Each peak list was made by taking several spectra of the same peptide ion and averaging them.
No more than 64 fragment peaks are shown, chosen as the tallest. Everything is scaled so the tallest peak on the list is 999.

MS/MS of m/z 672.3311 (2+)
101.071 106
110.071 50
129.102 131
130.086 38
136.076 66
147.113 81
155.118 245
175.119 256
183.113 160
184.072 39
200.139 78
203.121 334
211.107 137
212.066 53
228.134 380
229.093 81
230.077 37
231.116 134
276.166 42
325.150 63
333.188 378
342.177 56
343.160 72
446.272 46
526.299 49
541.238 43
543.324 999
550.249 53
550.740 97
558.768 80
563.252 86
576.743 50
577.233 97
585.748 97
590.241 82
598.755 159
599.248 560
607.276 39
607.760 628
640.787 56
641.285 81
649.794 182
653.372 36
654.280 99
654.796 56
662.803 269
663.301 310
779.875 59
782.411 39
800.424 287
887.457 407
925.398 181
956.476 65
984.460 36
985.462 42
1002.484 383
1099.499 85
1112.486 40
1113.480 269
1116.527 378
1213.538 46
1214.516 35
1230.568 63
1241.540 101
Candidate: LNNN[Deamidated]SEQPIGTR
P(correct): 99%
Mods: deamidation on N4
Chemical formula: C54H90N18O22
Ion assignments:
101.071 106 immonium Q
110.071 50 ?
129.102 131 ?
130.086 38 ?
136.076 66 ?
147.113 81 ?
155.118 245 ?
175.119 256 y1
183.113 160 ?
184.072 39 ?
200.139 78 a2
203.121 334 ?
211.107 137 b2-NH3
212.066 53 ?
228.134 380 b2
229.093 81 internal-NN
230.077 37 internal-NN[Deamidated]
231.116 134 ?
276.166 42 y2
325.150 63 b3-NH3
333.188 378 y3
342.177 56 b3
343.160 72 ?
446.272 46 y4
526.299 49 y5-NH3
541.238 43 ?
543.324 999 y5
550.249 53 y10-NH3++
550.740 97 ?
558.768 80 y10++
563.252 86 ?
576.743 50 ?
577.233 97 ?
585.748 97 ?
590.241 82 ?
598.755 159 ?
599.248 560 ?
607.276 39 y11-NH3++
607.760 628 ?
640.787 56 ?
641.285 81 ?
649.794 182 ?
653.372 36 y6-H2O
654.280 99 ?
654.796 56 ?
662.803 269 ?
663.301 310 ?
779.875 59 ?
782.411 39 y7-H2O
800.424 287 y7
887.457 407 y8
925.398 181 ?
956.476 65 ?
984.460 36 ?
985.462 42 y9-NH3
1002.484 383 y9
1099.499 85 y10-NH3
1112.486 40 ?
1113.480 269 ?
1116.527 378 y10
1213.538 46 y11-NH3
1214.516 35 ?
1230.568 63 y11
1241.540 101 ?

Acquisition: Sample source (organism): Escherichia coli. MS2 fragmentation method: HCD.